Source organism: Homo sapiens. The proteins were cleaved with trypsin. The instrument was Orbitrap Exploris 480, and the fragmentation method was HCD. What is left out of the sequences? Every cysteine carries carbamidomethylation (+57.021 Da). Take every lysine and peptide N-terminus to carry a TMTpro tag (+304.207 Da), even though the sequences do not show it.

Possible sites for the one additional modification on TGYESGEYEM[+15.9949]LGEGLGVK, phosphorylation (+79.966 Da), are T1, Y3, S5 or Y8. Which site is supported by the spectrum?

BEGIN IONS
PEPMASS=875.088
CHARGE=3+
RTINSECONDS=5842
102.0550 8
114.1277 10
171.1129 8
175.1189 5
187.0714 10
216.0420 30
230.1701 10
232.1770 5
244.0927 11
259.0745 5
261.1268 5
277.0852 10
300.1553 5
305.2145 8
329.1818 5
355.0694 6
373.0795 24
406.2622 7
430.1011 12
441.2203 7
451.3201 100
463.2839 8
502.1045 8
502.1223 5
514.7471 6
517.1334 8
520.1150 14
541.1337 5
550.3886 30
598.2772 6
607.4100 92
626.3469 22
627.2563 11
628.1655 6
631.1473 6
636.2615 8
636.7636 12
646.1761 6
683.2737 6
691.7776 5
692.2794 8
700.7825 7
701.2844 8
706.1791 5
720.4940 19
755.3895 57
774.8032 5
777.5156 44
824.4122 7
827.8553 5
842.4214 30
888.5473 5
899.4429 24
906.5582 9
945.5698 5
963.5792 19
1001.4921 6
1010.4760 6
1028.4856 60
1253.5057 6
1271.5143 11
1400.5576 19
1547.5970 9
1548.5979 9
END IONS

Position of the modification: Y8. Written out: TGYESGEY[+79.9663]EM[+15.9949]LGEGLGVK. b6 at 899.4429 and b7 at 1028.4856 can be matched with the modification on Y8, but not with it on S5. Y8 fits b4 at 755.3895, b6 at 899.4429 and b7 at 1028.4856; the alternative, Y3, fails to. Judged by b4 at 755.3895, b6 at 899.4429 and b7 at 1028.4856, the fit is to Y8 and not to T1.

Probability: 99%
Peaks accounted for: 102.0550 [imm E], 171.1129 [LG internal], 187.0714 [GE internal], 216.0420 [imm Y(ph)], 244.0927 [GEG internal], 259.0745 [EM[+15.9949]-H2O internal], 261.1268 [M[+15.9949]L internal], 277.0852 [EM[+15.9949] internal], 300.1553 [LGE internal], 305.2145 [intact tag], 355.0694 [EY[+79.9663]-H2O internal], 373.0795 [EY[+79.9663] internal], 406.2622 [b1], 430.1011 [GEY[+79.9663] internal], 451.3201 [y1], 463.2839 [b2], 502.1045 [Y[+79.9663]EM[+15.9949]-H2O internal], 502.1223 [EY[+79.9663]E internal], 517.1334 [SGEY[+79.9663] internal], 520.1150 [Y[+79.9663]EM[+15.9949] internal], 550.3886 [y2], 607.4100 [y3], 626.3469 [b3], 720.4940 [y4], 755.3895 [b4], 777.5156 [y5], 824.4122 [b5-H2O], 842.4214 [b5], 888.5473 [y6-H2O], 899.4429 [b6], 906.5582 [y6], 945.5698 [y7-H2O], 963.5792 [y7], 1010.4760 [b7-H2O], 1028.4856 [b7], 1253.5057 [b8-H2O], 1271.5143 [b8], 1400.5576 [b9], 1547.5970 [b10], 1548.5979 [b10 M+1]